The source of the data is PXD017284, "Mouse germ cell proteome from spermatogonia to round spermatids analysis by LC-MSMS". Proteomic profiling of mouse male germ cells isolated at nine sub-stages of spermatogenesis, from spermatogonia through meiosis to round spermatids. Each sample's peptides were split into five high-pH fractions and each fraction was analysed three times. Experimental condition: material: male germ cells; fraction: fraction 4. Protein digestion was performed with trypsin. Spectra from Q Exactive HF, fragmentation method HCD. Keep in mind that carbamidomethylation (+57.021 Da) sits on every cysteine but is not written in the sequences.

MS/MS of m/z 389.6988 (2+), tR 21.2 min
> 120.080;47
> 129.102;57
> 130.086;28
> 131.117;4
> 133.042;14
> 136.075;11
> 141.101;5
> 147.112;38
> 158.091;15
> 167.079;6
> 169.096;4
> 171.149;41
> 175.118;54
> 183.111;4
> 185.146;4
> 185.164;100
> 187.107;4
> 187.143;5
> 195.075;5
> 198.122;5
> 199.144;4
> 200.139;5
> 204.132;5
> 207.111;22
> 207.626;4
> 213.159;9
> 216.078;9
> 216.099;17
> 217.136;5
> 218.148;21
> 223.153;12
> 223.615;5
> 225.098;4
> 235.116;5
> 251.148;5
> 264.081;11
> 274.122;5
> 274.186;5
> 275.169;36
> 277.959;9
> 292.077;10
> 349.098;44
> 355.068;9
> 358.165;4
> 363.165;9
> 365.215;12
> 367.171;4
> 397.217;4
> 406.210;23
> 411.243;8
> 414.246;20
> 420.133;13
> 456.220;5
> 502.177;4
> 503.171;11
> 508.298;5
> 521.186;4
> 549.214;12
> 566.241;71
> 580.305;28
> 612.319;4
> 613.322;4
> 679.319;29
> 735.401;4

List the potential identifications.
VICMGAK
Estimated confidence: 0.99

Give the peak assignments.
129.102: y1-H2O+
130.086: y1-NH3+
133.042: imm C(cam)
147.112: y1+
185.164: a2+
200.139: y2-H2O+
213.159: b2+
218.148: y2+
275.169: y3+
349.098: internal CMG
406.210: y4+
420.133: internal CMGA
549.214: y5-NH3+
566.241: y5+
679.319: y6+

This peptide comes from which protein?
Gamma-glutamylcyclotransferase (Ggct, Q9D7X8), residues 142 to 148.

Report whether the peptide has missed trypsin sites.
No missed sites.

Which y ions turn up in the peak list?
y1, y2, y3, y4, y5 and y6.

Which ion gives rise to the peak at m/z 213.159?
mz=213.159; ion=b2+; description=the first 2 residues (VI), charge 1+